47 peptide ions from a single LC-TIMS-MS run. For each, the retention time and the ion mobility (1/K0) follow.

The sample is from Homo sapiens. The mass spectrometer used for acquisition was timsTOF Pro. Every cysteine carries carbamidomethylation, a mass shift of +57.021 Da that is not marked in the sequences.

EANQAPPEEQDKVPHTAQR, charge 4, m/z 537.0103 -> 1/K0 0.861, RT 23.2 min
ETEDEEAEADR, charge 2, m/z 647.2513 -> 1/K0 0.915, RT 17.0 min
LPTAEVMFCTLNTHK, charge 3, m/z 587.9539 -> 1/K0 0.880, RT 64.3 min
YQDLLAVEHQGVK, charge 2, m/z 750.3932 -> 1/K0 1.032, RT 44.0 min
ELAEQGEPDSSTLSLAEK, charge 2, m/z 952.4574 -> 1/K0 1.130, RT 50.8 min
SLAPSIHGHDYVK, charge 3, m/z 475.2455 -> 1/K0 0.792, RT 30.2 min
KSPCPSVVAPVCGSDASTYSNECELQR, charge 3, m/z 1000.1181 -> 1/K0 1.040, RT 48.5 min
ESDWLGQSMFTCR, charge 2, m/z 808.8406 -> 1/K0 1.047, RT 70.5 min
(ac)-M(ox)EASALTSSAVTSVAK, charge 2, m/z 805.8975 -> 1/K0 1.162, RT 62.9 min
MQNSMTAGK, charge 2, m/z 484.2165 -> 1/K0 0.817, RT 11.3 min
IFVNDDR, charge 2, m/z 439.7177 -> 1/K0 0.789, RT 28.3 min
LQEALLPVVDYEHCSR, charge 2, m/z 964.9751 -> 1/K0 1.196, RT 61.6 min
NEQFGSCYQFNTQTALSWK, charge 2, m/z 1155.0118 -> 1/K0 1.240, RT 71.8 min
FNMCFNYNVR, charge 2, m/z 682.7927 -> 1/K0 0.964, RT 60.9 min
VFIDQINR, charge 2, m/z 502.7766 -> 1/K0 0.857, RT 44.8 min
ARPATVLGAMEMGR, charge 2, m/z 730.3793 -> 1/K0 1.012, RT 47.2 min
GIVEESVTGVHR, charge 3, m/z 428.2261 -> 1/K0 0.768, RT 34.3 min
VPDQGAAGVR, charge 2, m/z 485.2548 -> 1/K0 0.820, RT 20.4 min
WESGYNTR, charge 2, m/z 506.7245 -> 1/K0 0.835, RT 23.3 min
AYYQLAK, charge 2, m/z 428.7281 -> 1/K0 0.799, RT 29.9 min
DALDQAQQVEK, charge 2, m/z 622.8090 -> 1/K0 0.915, RT 34.3 min
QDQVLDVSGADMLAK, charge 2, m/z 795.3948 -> 1/K0 1.059, RT 63.1 min
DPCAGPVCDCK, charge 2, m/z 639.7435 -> 1/K0 0.901, RT 24.3 min
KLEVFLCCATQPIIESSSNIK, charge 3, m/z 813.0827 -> 1/K0 0.962, RT 73.7 min
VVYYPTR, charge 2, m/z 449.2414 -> 1/K0 0.801, RT 30.0 min
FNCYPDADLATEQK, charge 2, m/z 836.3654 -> 1/K0 1.077, RT 46.7 min
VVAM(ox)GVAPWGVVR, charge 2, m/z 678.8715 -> 1/K0 0.976, RT 58.8 min
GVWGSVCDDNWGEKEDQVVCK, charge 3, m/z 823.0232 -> 1/K0 0.940, RT 57.5 min
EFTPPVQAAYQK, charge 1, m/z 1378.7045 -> 1/K0 0.974, RT 46.2 min
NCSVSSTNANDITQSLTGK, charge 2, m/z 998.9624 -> 1/K0 1.169, RT 50.3 min
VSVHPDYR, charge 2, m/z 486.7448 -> 1/K0 0.856, RT 20.4 min
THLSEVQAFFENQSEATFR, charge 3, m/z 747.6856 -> 1/K0 0.921, RT 72.0 min
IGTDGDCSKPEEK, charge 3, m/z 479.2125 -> 1/K0 0.799, RT 15.6 min
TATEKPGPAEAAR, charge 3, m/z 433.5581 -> 1/K0 0.785, RT 13.9 min
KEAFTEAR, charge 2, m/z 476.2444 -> 1/K0 0.830, RT 8.2 min
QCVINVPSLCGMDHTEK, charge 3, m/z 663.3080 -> 1/K0 0.959, RT 58.1 min
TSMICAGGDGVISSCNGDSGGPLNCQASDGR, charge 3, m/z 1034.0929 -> 1/K0 1.037, RT 57.3 min
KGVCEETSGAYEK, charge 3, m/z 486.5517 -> 1/K0 0.790, RT 18.2 min
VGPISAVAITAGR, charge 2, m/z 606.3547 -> 1/K0 0.915, RT 54.5 min
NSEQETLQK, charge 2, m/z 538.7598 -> 1/K0 0.849, RT 12.4 min
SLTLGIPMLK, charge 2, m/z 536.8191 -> 1/K0 0.877, RT 78.2 min
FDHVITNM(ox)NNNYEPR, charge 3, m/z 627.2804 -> 1/K0 0.864, RT 36.0 min
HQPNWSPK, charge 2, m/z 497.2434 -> 1/K0 0.846, RT 15.4 min
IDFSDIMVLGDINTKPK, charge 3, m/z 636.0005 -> 1/K0 0.937, RT 87.1 min
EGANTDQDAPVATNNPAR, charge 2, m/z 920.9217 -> 1/K0 1.080, RT 28.6 min
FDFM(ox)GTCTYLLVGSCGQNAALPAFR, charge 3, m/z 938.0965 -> 1/K0 1.130, RT 93.0 min
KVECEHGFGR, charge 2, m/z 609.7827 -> 1/K0 0.892, RT 11.4 min